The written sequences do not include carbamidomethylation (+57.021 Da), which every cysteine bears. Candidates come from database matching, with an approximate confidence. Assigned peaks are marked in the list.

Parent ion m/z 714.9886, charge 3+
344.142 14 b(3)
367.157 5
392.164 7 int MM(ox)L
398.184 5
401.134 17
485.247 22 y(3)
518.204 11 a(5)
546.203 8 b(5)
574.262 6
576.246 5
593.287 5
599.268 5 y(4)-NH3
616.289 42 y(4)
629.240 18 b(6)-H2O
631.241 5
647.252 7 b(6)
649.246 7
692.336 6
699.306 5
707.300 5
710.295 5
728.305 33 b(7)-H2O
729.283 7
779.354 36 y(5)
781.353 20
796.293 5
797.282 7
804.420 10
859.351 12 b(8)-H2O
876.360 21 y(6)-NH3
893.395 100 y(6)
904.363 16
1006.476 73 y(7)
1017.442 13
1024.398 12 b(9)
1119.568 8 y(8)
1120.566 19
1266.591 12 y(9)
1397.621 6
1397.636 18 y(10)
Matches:
1. DLDSDTVMM(ox)LINYMYFR	0.95
Modifications: oxidation on M9
Elemental formula: C94H143N21O30S3
Mass error: -1.5 ppm
Share of listed intensity explained: 72%
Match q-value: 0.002
Precursor neutral mass: 2141.944 Da
Order not fixed by the main ion series: D1-D3, S4-D5, Y15-R17

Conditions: The study characterises the proteome of rainbow trout coelomic fluid and looks for proteins that explain why salmonid eggs stay viable after ovulation. Coelomic fluid from three salmonid species was compared with ovarian fluid from non-salmonid fishes. Rainbow trout coelomic fluid was also fractionated by gel filtration and anion exchange, and the fractions that preserved egg viability were analysed. Enzyme: trypsin. Run on timsTOF Pro.